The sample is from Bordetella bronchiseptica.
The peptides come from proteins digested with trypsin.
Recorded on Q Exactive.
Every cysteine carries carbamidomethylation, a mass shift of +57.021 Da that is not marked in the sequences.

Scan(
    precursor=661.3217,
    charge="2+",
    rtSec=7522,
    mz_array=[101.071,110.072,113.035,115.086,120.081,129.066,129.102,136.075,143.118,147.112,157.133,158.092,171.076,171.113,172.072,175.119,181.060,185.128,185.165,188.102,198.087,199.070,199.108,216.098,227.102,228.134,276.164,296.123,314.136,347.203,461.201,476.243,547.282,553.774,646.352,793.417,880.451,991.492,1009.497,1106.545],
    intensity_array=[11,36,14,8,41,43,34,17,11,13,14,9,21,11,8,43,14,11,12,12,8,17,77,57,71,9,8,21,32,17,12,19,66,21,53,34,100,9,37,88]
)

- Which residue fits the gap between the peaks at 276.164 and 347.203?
  The step is 71.039; alanine (A) has residue mass 71.037 and matches it.

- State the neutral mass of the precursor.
  A neutral mass of 1320.629 Da follows from (m/z − 1.00728) × 2.

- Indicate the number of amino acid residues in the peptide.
  Peptide length = 12 residues.

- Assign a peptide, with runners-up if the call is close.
  TNPESFVAEATR
Estimated probability: 99%

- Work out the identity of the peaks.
  175.119 -> y_1+ +R | 276.164 -> y_2+ +T | 347.203 -> y_3+ +A | 476.243 -> y_4+ +E | 547.282 -> y_5+ +A | 646.352 -> y_6+ +V | 793.417 -> y_7+ +F | 880.451 -> y_8+ +S | 1009.497 -> y_9+ +E | 1106.545 -> y_10+ +P | 553.774 -> y_10++ | 216.098 -> b_2+ +TN | 158.092 -> y_1-NH3+ | 991.492 -> y_9-H2O+ | 198.087 -> b_2-H2O+ | 199.070 -> b_2-NH3+ | 296.123 -> b_3-NH3+ | 188.102 -> a_2+ | 143.118 -> internal-VA-CO | 171.113 -> internal-VA | 199.108 -> internal-PE-CO | 227.102 -> internal-PE | 314.136 -> internal-PES | 461.201 -> internal-PESF | 120.081 -> imm F